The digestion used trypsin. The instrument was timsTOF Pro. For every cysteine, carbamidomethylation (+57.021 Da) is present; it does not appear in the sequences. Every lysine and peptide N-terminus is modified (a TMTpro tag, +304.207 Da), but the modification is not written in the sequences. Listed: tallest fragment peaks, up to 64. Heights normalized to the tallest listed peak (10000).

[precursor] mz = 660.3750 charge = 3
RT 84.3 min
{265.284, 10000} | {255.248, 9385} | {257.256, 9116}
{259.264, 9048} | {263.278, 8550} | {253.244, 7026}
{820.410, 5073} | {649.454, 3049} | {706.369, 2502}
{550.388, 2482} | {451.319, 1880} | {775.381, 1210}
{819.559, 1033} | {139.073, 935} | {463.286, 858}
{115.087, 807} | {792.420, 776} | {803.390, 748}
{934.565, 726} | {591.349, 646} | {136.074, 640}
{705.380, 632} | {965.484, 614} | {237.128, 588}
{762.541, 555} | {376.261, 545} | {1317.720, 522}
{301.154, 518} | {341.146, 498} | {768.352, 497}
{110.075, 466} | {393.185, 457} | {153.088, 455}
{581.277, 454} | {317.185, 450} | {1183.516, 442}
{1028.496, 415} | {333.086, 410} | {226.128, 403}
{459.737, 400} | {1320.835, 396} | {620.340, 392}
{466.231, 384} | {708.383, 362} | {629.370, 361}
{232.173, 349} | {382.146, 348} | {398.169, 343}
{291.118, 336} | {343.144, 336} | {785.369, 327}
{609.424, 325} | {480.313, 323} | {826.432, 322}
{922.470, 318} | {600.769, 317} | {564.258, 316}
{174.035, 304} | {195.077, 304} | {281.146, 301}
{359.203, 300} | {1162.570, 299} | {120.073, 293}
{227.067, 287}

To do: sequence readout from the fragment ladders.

Given a precursor m/z of 660.3750 and a charge of 3+, the neutral mass equals 1978.103 Da.

y series | from C-terminus | start H2O + H+ (19.018):
y1 451.319: +432.301 = K(+304.21)
y2 550.388: +99.069 = V
y3 649.454: +99.066 = V
y4 762.541: +113.087 = L/I
y5 819.559: +57.018 = G
Last y ion to whole peptide (MH+): 1159.55 = a stretch that the mass alone does not identify

b series, read from the N-terminus, beginning at a proton (1.007):
b2 463.286: +462.279 = a gap consistent with A + S, or G + T, after taking off the terminal +304.21
b3 591.349: +128.063 = Q
b4 706.369: +115.020 = D
b5 820.410: +114.041 = N

Given the precursor mass, the b ion at 820.410 and the y ion at 819.559 break bonds that are 340.15 apart: a stretch that the mass alone does not identify

What the steps support is (462.279 Da)QDN(340.15 Da)GLVVK; they leave the rest open. L is written for L/I.

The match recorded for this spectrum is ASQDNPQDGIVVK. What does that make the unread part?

(+304.21)-AS accounts for the 462.279 gap (calc. 462.276).
PQD accounts for the 340.15 gap (calc. 340.138).
The peptide's calculated mass is 1978.098 Da.

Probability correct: 0.99
Fragment assignments: 451.319 y1, 550.388 y2, 649.454 y3, 762.541 y4, 819.559 y5, 463.286 b2, 591.349 b3, 706.369 b4, 820.410 b5, 803.390 b5-NH3, 1028.496 b7-NH3, 792.420 a5, 341.146 int PQD, 398.169 int PQDG